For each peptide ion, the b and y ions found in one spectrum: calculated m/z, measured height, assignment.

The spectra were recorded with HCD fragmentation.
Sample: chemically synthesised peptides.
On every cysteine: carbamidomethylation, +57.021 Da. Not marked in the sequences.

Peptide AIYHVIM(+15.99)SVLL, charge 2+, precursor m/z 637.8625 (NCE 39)
[132.102, 17] "y1"
[185.128, 16] "b2"
[245.186, 48] "y2"
[348.192, 3] "b3"
[349.205, 3] "b6²⁺"
[422.723, 11] "b7²⁺"
[466.239, 2] "b8²⁺"
[485.251, 70] "b4"
[584.319, 100] "b5"
[697.403, 59] "b6"
[844.439, 34] "b7"
[931.471, 23] "b8"
[1030.539, 5] "b9"

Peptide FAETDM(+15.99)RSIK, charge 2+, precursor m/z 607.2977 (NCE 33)
[147.113, 52] "y1"
[219.113, 100] "b2"
[260.197, 7] "y2"
[325.686, 5] "y5²⁺"
[347.229, 4] "y3"
[348.155, 23] "b3"
[433.724, 18] "y7²⁺"
[449.203, 4] "b4"
[477.703, 9] "b8²⁺"
[498.245, 54] "y8²⁺"
[503.330, 5] "y4"
[533.763, 55] "y9²⁺"
[564.230, 7] "b5"
[650.365, 30] "y5"
[765.392, 18] "y6"
[866.440, 46] "y7"
[954.399, 9] "b8"
[995.483, 50] "y8"
[1066.520, 16] "y9"
[1067.483, 23] "b9"

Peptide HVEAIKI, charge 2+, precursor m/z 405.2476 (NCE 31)
[132.102, 18] "y1"
[237.135, 60] "b2"
[260.197, 32] "y2"
[366.177, 22] "b3"
[373.281, 2] "y3"
[437.214, 100] "b4"
[550.298, 39] "b5"
[573.361, 6] "y5"
[672.429, 4] "y6"

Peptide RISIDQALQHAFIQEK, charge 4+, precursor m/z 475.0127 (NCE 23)
[270.192, 13] "b2"
[293.171, 3] "b5²⁺"
[357.224, 45] "b3"
[371.873, 5] "y9³⁺"
[436.735, 16] "y7²⁺"
[470.309, 53] "b4"
[500.764, 19] "y8²⁺"
[557.306, 63] "y9²⁺"
[585.336, 46] "b5"
[592.825, 100] "y10²⁺"
[656.854, 18] "y11²⁺"
[664.366, 4] "y5"
[713.394, 19] "b6"
[714.367, 33] "y12²⁺"
[735.404, 11] "y6"
[784.431, 12] "b7"
[872.462, 17] "y7"

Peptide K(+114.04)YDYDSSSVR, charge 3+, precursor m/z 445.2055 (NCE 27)
[136.074, 71] "immonium Y"
[175.119, 23] "y1"
[181.113, 3] "y3²⁺"
[224.629, 6] "y4²⁺"
[261.121, 4] "b3²⁺"
[268.145, 7] "y5²⁺"
[274.187, 28] "y2"
[361.219, 83] "y3"
[400.167, 4] "b5²⁺"
[406.208, 18] "b2"
[407.190, 6] "y7²⁺"
[448.251, 88] "y4"
[521.235, 60] "b3"
[535.283, 100] "y5"
[650.310, 35] "y6"
[684.299, 32] "b4"
[799.326, 29] "b5"
[813.374, 4] "y7"
[886.358, 5] "b6"

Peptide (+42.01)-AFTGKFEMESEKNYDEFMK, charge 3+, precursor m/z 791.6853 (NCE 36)
[147.113, 100] "y1"
[261.123, 86] "b2"
[278.153, 85] "y2"
[362.171, 23] "b3"
[419.193, 9] "b4"
[425.222, 45] "y3"
[537.750, 9] "y8²⁺"
[547.287, 4] "b5"
[554.264, 36] "y4"
[645.787, 4] "y10²⁺"
[650.282, 11] "b11²⁺"
[669.291, 25] "y5"
[694.356, 23] "b6"
[771.351, 5] "b13²⁺"
[775.829, 5] "y12²⁺"
[823.398, 30] "b7"
[832.355, 27] "y6"
[852.882, 2] "b14²⁺"
[910.396, 9] "b15²⁺"
[913.884, 10] "y14²⁺"
[946.398, 40] "y7"
[954.439, 3] "b8"
[977.932, 3] "y15²⁺"
[1006.442, 8] "y16²⁺"
[1048.451, 2] "b17²⁺"
[1056.966, 4] "y17²⁺"
[1074.492, 17] "y8"
[1083.482, 4] "b9"
[1203.535, 7] "y9"
[1290.567, 13] "y10"
[1419.610, 7] "y11"
[1550.650, 7] "y12"
[1679.693, 3] "y13"
[1826.761, 2] "y14"

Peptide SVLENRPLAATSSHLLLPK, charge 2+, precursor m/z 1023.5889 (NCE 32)
[147.113, 3] "y1"
[187.108, 2] "b2"
[244.166, 29] "y2"
[300.192, 2] "b3"
[357.250, 10] "y3"
[470.334, 6] "y4"
[526.298, 1] "b10²⁺"
[576.822, 3] "b11²⁺"
[583.418, 2] "y5"
[663.854, 1] "b13²⁺"
[699.378, 6] "b6"
[732.384, 84] "b14²⁺"
[788.926, 100] "b15²⁺"
[809.475, 3] "y15²⁺"
[845.468, 83] "b16²⁺"
[902.010, 32] "b17²⁺"
[909.515, 2] "b8"
[980.552, 2] "b9"
[1051.589, 5] "b10"
[1152.637, 3] "b11"
[1239.669, 5] "b12"
[1326.701, 25] "b13"
[1347.799, 2] "y13"
[1463.760, 4] "b14"
[1576.844, 3] "b15"
[1689.928, 5] "b16"
[1803.012, 6] "b17"

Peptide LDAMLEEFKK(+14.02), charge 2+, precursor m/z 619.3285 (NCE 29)
[161.128, 11] "y1"
[229.118, 62] "b2"
[300.155, 66] "b3"
[431.196, 17] "b4"
[436.292, 10] "y3"
[469.754, 13] "y7²⁺"
[505.273, 87] "y8²⁺"
[562.786, 45] "y9²⁺"
[565.334, 18] "y4"
[694.377, 70] "y5"
[807.461, 100] "y6"
[938.502, 58] "y7"
[1009.539, 73] "y8"
[1124.566, 47] "y9"

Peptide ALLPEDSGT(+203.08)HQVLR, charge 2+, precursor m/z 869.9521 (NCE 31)
[175.119, 12] "y1"
[185.128, 100] "b2"
[288.203, 5] "y2"
[298.213, 25] "b3"
[387.271, 5] "y3"
[515.330, 15] "y4"
[652.389, 19] "y5"
[721.350, 25] "y11²⁺"
[1013.537, 12] "y7"
[1100.569, 12] "y8"
[1215.596, 12] "y9"
[1344.639, 5] "y10"
[1441.692, 89] "y11"

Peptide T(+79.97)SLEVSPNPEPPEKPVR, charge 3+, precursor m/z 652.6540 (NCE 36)
[175.119, 10] "y1"
[363.219, 9] "y6²⁺"
[371.240, 10] "y3"
[411.745, 52] "y7²⁺"
[499.335, 11] "y4"
[524.793, 5] "y9²⁺"
[630.341, 7] "y11²⁺"
[673.857, 5] "y12²⁺"
[725.430, 25] "y6"
[822.483, 100] "y7"
[951.526, 5] "y8"
[1048.579, 25] "y9"
[1162.621, 5] "y10"
[1259.674, 7] "y11"